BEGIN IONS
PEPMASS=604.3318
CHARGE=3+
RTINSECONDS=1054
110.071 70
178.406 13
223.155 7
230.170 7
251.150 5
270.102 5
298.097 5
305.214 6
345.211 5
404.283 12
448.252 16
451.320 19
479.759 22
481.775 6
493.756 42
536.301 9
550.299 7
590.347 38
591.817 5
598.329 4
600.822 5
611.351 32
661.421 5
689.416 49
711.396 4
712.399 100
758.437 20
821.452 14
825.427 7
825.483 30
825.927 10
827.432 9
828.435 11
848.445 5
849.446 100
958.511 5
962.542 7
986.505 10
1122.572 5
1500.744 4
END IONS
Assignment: [TMTpro]-VGEVC[Carbamidomethyl]HITC[Carbamidomethyl]K[TMTpro]
Conf.: 99%
Modifications: a TMTpro tag on the N-terminus, carbamidomethylation on C5, carbamidomethylation on C9 and a TMTpro tag on K10
Elemental formula: C65[13C]14H133N17[15N]4O22S2
Bonds covered: 8 of 9
From protein: Peptidyl-prolyl cis-trans isomerase FKBP4 (FKBP4, Q02790)
Protein positions: 99-108
Precursor neutral mass: 1809.974 Da
Order taken from the database: G2-E3
Peak labels: 451.320: y1; 611.351: y2; 712.399: y3; 825.483: y4; 962.542: y5; 481.775: y5 2+; 1122.572: y6; 404.283: b1; 590.347: b3; 689.416: b4; 849.446: b5; 986.505: b6; 493.756: b6 2+; 550.299: b7 2+; 600.822: b8 2+; 591.817: b8-H2O 2+; 661.421: a4; 821.452: a5; 958.511: a6; 598.329: precursor-H2O 3+; 223.155: int HI-CO; 251.150: int HI; 270.102: int C[Carbamidomethyl]H-CO; 298.097: int C[Carbamidomethyl]H; 110.071: immonium H; 305.214: intact tag

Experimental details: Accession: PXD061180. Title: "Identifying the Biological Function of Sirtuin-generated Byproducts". The specimen is from Homo sapiens. Conditions of this sample: strain: HCT116; material: cell lysate; extract: soluble fraction after 48-58 °C heat gradient; multiplexed treatments: water control, O-acetyl-ADP-ribose, ADP-ribose, nicotinamide, NAD, AMP (1 mM each). Digested with trypsin. How were the spectra acquired? On Orbitrap Fusion Lumos, using HCD.